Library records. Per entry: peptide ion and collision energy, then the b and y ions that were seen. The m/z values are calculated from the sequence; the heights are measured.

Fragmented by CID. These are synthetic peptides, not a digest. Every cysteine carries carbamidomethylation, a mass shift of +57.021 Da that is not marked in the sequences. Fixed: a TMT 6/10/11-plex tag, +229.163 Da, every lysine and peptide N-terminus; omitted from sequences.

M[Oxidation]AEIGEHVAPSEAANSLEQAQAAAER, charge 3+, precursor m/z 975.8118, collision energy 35
304.162   38 y2
375.199   170 y3
377.206   19 b1
446.236   170 y4
448.243   19 b2
507.250   923 b7(2+)
517.273   264 y5
556.784   829 b8(2+)
577.285   132 b3
592.303   999 b9(2+)
640.829   57 b10(2+)
645.331   264 y6
684.345   57 b11(2+)
690.369   94 b4
716.369   358 y7
747.391   75 b5
748.866   283 b12(2+)
784.385   528 b13(2+)
819.903   471 b14(2+)
844.427   471 y8
871.919   528 y17(2+)
876.433   773 b6
876.925   415 b15(2+)
907.437   189 y18(2+)
920.441   245 b16(2+)
956.972   75 y19(2+)
1013.492   226 b7
1025.501   132 y20(2+)
1041.504   396 b18(2+)
1086.554   283 y10
1105.533   320 b19(2+)
1112.561   396 b8
1118.533   38 y22(2+)
1141.052   358 b20(2+)
1173.586   471 y11
1175.075   94 y23(2+)
1183.598   698 b9
1205.081   377 b21(2+)
1240.600   377 b22(2+)
1275.115   38 y25(2+)
1276.118   471 b23(2+)
1280.651   19 b10
1287.629   396 y12
1311.637   189 b24(2+)
1358.666   339 y13
1367.683   38 b11
1376.158   94 b25(2+)
1429.703   245 y14
1558.746   75 y15
1645.778   57 y16
1742.830   792 y17
1813.868   283 y18
1912.936   38 y19

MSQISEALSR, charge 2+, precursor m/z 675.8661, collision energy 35
262.151   50 y2
331.677   20 y6(2+)
361.211   400 b1
375.235   70 y3
446.272   999 y4
448.243   190 b2
575.315   120 y5
576.301   539 b3
662.347   380 y6
689.385   430 b4
775.431   300 y7
776.417   230 b5
903.489   180 y8
905.460   949 b6
976.497   599 b7
990.521   829 y9
1089.581   390 b8
1176.613   330 b9

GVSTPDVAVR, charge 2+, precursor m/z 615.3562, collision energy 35
175.119   20 y1
287.192   60 b1
328.690   30 y6(2+)
345.224   30 y3
386.260   90 b2
444.293   999 y4
473.292   50 b3
574.340   150 b4
656.373   60 y6
757.420   30 y7
786.419   989 b6
844.452   130 y8
885.488   80 b7
943.521   30 y9
956.525   140 b8
1055.593   120 b9

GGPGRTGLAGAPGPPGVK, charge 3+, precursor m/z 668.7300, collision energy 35
287.192   24 b1
315.213   223 y4(2+)
327.698   35 b5(2+)
344.213   35 b2
363.739   999 y5(2+)
376.276   317 y1
378.222   24 b6(2+)
392.250   35 y6(2+)
406.732   24 b7(2+)
440.776   376 y7(2+)
441.266   129 b3
463.274   35 b8(2+)
475.344   106 y2
476.295   47 y8(2+)
498.287   24 b4
498.793   82 b9(2+)
504.806   71 y9(2+)
527.304   247 b10(2+)
532.366   247 y3
540.324   24 y10(2+)
562.822   658 b11(2+)
611.349   188 b12(2+)
629.418   729 y4
639.859   517 b13(2+)
654.388   71 b5
688.386   129 b14(2+)
726.471   400 y5
736.912   24 b15(2+)
753.951   12 y14(2+)
765.423   153 b16(2+)
782.462   24 y15(2+)
783.493   259 y6
814.957   247 b17(2+)
830.988   35 y16(2+)
859.499   94 y17(2+)
880.545   564 y7
925.542   729 b8
951.582   24 y8
996.579   35 b9
1008.604   35 y9
1053.600   59 b10
1079.641   24 y10
1124.637   552 b11
1249.747   12 y12
1278.712   129 b13
1350.794   12 y13

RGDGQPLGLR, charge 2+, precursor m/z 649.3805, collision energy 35
345.224   40 y3
372.204   20 b5(2+)
386.271   180 b1
420.730   20 b6(2+)
443.293   30 b2
477.272   50 b7(2+)
505.783   90 b8(2+)
555.361   90 y5
558.320   819 b3
562.325   180 b9(2+)
615.341   50 b4
683.420   20 y6
740.441   999 y7
743.400   90 b5
855.468   40 y8
912.490   230 y9
953.537   30 b7
1010.558   20 b8
1123.642   160 b9

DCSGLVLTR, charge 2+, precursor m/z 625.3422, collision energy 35
175.119   10 y1
276.167   50 y2
345.197   380 b1
373.232   20 y7(2+)
389.251   80 y3
488.319   100 y4
505.228   110 b2
592.260   100 b3
601.403   50 y5
649.281   200 b4
658.425   120 y6
745.457   190 y7
762.365   679 b5
861.434   999 b6
905.487   589 y8
974.518   470 b7
1075.566   260 b8

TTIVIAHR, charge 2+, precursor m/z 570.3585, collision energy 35
175.119   260 y1
248.653   20 y4(2+)
312.178   50 y2
331.218   160 b1
383.215   80 y3
432.266   150 b2
483.303   140 b7(2+)
496.299   130 y4
545.350   290 b3
595.367   220 y5
644.418   529 b4
708.452   200 y6
757.502   539 b5
809.499   390 y7
828.539   999 b6
965.598   270 b7

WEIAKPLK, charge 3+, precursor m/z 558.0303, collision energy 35
376.276   130 y1
416.250   150 b1
472.339   190 y4(2+)
489.360   40 y2
507.857   200 y5(2+)
543.839   999 b5(2+)
545.292   290 b2
564.399   160 y6(2+)
586.413   599 y3
592.366   20 b6(2+)
628.921   360 y7(2+)
648.908   90 b7(2+)
658.376   120 b3
729.413   70 b4
1086.671   20 b5

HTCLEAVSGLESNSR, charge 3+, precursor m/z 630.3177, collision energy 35
262.151   30 y2
314.657   40 b3(2+)
367.229   20 b1
371.199   70 b4(2+)
376.194   140 y3
425.207   70 y8(2+)
435.721   320 b5(2+)
463.226   290 y4
468.277   30 b2
471.239   999 b6(2+)
474.741   40 y9(2+)
510.259   20 y10(2+)
520.773   529 b7(2+)
564.289   649 b8(2+)
574.781   60 y11(2+)
592.269   589 y5
649.342   130 b10(2+)
705.353   210 y6
713.864   659 b11(2+)
741.392   50 b4
757.380   310 b12(2+)
762.374   619 y7
814.401   130 b13(2+)
849.406   719 y8
857.917   70 b14(2+)
870.434   60 b5
941.471   90 b6
948.474   100 y9
1019.512   50 y10
1040.540   70 b7
1148.554   10 y11
1184.593   10 b9